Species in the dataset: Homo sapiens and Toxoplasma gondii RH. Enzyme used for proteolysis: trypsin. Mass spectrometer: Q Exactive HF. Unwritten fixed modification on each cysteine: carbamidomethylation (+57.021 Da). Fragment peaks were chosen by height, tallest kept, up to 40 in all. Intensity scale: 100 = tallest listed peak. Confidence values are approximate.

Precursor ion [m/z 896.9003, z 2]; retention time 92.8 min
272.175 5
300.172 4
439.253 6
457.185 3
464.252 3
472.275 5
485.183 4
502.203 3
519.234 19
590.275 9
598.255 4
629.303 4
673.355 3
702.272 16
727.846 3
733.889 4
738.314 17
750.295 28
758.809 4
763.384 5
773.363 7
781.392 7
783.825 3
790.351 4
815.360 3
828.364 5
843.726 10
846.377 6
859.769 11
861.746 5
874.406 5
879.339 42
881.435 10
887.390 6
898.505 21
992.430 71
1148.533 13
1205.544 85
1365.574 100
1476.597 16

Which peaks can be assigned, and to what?
519.234 y_4, 590.275 y_5 +A, 750.295 y_6 +C, 879.339 y_7 +E, 992.430 y_8 +L, 1148.533 y_10 +GV, 1205.544 y_11 +G, 1365.574 y_12 +C, 300.172 b_2 +LW, 502.203 y_4-NH3, 1476.597 y_13-NH3, 738.314 y_13-H2O++, 272.175 a_2

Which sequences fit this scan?
LWQCGGVLECAPCSR, probability 99%